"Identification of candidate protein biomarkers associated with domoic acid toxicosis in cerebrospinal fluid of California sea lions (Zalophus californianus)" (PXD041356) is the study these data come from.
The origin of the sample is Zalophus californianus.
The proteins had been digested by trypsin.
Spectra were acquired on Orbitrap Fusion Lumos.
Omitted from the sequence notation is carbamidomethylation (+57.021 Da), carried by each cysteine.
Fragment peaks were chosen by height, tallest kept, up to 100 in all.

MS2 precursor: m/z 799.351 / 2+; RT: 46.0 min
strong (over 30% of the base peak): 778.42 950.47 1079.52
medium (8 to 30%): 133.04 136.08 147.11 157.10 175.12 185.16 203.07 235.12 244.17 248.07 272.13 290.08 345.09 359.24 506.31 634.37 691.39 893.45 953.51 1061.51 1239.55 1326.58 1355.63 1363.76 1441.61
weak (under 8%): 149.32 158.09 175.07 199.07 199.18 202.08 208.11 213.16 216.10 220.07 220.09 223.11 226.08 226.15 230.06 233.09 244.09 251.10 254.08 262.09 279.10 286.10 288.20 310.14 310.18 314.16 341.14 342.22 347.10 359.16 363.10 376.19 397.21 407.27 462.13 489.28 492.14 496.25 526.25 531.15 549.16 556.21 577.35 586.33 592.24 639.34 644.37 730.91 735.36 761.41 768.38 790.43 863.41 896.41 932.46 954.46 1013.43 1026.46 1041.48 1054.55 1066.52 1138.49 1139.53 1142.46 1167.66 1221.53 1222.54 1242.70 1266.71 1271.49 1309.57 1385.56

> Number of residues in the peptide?
16 amino acid residues.

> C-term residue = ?
Arginine, i.e. R.

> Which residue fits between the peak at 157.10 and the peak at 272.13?
gap=115.03; residue=aspartate (D); residue mass=115.03

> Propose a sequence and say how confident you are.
{"GVDSCEGDSGGAFALR": "high, 99%"}

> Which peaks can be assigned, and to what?
immonium C(cam) 133.04; b2+ 157.10; y1-NH3+ 158.09; internal DS-CO 175.07; y1+ 175.12; internal SGG 202.08; internal DS 203.07; internal SC-H2O 230.06; internal SC 248.07; internal CE-CO 262.09; b3+ 272.13; y2+ 288.20; internal CE 290.08; b4-H2O+ 341.14; y3-NH3+ 342.22; internal DSC-H2O 345.09; internal CEG 347.10; b4+ 359.16; y3+ 359.24; internal DSC 363.10; internal CEGD 462.13; y4-NH3+ 489.28; internal DSCE 492.14; y4+ 506.31; y5+ 577.35; y6+ 634.37; y7+ 691.39; y8+ 778.42; y9+ 893.45; y10-H2O+ 932.46; y10+ 950.47; y11-H2O+ 1061.51; y11+ 1079.52; y12-H2O+ 1221.53; y12-H2O+ isotope 1222.54; y12+ 1239.55; y13+ 1326.58; y14+ 1441.61

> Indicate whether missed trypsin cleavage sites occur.
Count: 0.